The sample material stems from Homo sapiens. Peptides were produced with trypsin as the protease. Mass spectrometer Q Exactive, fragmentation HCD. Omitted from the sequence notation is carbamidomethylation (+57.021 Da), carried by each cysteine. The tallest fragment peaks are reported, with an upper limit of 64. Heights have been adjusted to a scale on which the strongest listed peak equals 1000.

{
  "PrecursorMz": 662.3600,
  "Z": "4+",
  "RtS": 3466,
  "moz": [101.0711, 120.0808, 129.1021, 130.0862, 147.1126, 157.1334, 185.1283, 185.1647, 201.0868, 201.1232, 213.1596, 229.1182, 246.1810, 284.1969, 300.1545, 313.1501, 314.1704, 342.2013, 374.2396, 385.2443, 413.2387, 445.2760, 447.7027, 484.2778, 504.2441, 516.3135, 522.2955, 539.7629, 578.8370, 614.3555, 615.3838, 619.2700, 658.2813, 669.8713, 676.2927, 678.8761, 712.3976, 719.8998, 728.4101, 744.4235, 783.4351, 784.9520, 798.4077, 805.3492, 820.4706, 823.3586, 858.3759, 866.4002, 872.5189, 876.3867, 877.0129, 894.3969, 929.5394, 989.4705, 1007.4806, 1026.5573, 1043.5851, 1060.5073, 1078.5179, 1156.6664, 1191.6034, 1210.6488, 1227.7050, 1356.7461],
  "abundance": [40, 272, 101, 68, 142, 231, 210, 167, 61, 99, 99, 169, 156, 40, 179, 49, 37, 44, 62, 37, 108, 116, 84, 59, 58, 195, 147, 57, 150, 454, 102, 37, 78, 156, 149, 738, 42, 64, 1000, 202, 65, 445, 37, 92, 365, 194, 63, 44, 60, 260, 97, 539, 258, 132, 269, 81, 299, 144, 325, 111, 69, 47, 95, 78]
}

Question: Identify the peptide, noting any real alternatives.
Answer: GPGTSFEFALAIVEALNGKEVAAQVK, 0.85; or PGGTSFEFALAIVEALNGKEVAAQVK, 0.10
The peaks leave doubt about the order of one residue pair.

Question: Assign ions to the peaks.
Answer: 101.0711 (imm Q), 120.0808 (imm F), 129.1021 (y1-H2O), 130.0862 (y1-NH3), 147.1126 (y1), 157.1334 (int. AL-CO), 185.1283 (int. AL), 185.1647 (int. IV-CO), 201.0868 (int. EA), 201.1232 (int. VE-CO), 213.1596 (int. IV), 229.1182 (int. VE), 246.1810 (y2), 284.1969 (int. AIV), 300.1545 (int. VEA), 313.1501 (b4), 314.1704 (int. EAL), 342.2013 (int. IVE), 374.2396 (y3), 413.2387 (int. AIVE), 445.2760 (y4), 516.3135 (y5), 522.2955 (y10++), 578.8370 (y11++), 614.3555 (y12++), 615.3838 (y6), 619.2700 (int. PGTSFE), 658.2813 (b7-H2O), 669.8713 (y13-H2O++), 676.2927 (b7), 678.8761 (y13++), 719.8998 (y14-NH3++), 728.4101 (y14++), 744.4235 (y7), 784.9520 (y15++), 805.3492 (b8-H2O), 820.4706 (y16++), 823.3586 (b8), 866.4002 (a9), 872.5189 (y8), 876.3867 (b9-H2O), 877.0129 (y17++), 894.3969 (b9), 929.5394 (y9), 989.4705 (b10-H2O), 1007.4806 (b10), 1026.5573 (y10-NH3), 1043.5851 (y10), 1060.5073 (b11-H2O), 1078.5179 (b11), 1156.6664 (y11), 1191.6034 (b12), 1227.7050 (y12), 1356.7461 (y13)

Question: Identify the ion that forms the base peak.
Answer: m/z 728.4101 represents y14++, namely the last 14 residues (VEALNGKEVAAQVK), charge 2+.

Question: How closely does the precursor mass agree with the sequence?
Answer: The theoretical m/z is 662.3589, which gives an error of +1.7 ppm.

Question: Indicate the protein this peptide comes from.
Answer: Parkinson disease protein 7 (PARK7, Q99497), residues 157 to 182.